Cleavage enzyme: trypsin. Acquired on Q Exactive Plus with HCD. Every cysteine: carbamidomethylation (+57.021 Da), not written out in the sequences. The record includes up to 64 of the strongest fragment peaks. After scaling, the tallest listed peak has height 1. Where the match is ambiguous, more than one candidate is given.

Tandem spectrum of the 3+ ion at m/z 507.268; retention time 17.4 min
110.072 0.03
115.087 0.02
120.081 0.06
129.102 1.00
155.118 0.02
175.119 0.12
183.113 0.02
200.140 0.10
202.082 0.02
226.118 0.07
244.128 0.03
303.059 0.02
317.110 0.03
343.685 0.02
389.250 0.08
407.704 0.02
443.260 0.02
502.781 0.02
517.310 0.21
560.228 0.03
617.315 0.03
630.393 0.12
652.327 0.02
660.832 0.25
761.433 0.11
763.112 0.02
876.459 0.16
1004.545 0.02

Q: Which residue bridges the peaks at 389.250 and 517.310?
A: They sit 128.060 apart, and that matches glutamine (Q) (residue mass 128.059).

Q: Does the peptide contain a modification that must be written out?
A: No, none to report.

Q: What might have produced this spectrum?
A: AKSGGDKDMIQTLR
Estimated confidence: 0.99

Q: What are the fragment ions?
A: 175.119 is y1; 183.113 is b2-NH3; 200.140 is b2; 202.082 is internal-SGG; 244.128 is internal-DK; 317.110 is internal-SGGD; 389.250 is y3; 502.781 is y8^2; 517.310 is y4; 617.315 is y11^2; 630.393 is y5; 660.832 is y12^2; 761.433 is y6; 876.459 is y7; 1004.545 is y8

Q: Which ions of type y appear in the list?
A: y1, y3, y4, y5, y6, y7, y8, y11 and y12.

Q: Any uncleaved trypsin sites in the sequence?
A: Missed after K2 and K7; count 2.

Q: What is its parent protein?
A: Ribosome-binding ATPase YchF (ychF, A0A0H3C709), residues 152 to 165.